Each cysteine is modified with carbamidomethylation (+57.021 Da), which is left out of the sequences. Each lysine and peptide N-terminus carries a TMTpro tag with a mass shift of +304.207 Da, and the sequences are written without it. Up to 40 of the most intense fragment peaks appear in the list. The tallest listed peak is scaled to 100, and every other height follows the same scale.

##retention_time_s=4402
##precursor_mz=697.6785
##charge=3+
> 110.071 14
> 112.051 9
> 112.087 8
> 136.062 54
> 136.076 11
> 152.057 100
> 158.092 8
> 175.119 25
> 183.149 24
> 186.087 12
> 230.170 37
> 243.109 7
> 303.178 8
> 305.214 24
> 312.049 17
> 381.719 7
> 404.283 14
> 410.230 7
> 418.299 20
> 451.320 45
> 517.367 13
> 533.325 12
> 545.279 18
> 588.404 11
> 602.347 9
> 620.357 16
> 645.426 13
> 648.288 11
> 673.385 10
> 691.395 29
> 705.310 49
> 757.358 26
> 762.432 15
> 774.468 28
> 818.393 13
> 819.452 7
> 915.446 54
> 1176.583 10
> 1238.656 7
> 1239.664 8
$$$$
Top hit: VESAAGGGAGDPLGGACAGGR (0.99)
PTMs: only the fixed ones; Molecular formula: C78[13C]7H140N26[15N]2O31S; Theoretical neutral mass: 2090.0136 Da; Error: +0.1 ppm; Explained intensity: 41%; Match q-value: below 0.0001; Source protein: SH2 domain-containing adapter protein B (SHB, Q15464); Position in protein: 188-208; Species: Homo sapiens; Precursor neutral mass: 2090.014 Da
Interpreted peaks:
Imm-R-NH3	112.09
y1-NH3	158.09
y1	175.12
int(AGG)	186.09
int(AGGG)	243.11
intact tag	305.21
b1	404.28
b2	533.33
b3-H2O	602.35
b3	620.36
y7	648.29
b4-H2O	673.39
b4	691.40
y8	705.31
b5	762.43
y9	818.39
b6	819.45
y10	915.45
b11	1176.58
Probably co-isolated: LVAGEMGQNEPDQGGQR, 3+, precursor 697.35. Ions: y2 303.18, b2 517.37, y5 545.28, b3 588.40, b4 645.43, y7 757.36, b5 774.47

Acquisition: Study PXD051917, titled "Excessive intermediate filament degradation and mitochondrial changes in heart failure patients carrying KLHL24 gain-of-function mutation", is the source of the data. Origin (species): Homo sapiens. The study asks how a gain-of-function mutation in the ubiquitin ligase adaptor KLHL24 causes heart failure. It compares patient-derived induced pluripotent stem cell cardiomyocytes carrying the mutation with gene-repaired isogenic controls by TMT proteomics, and patient left ventricle tissue with control tissue by label-free proteomics. The peptides result from digestion with trypsin. Tandem mass spectra were obtained on Orbitrap Exploris 480 by means of HCD fragmentation.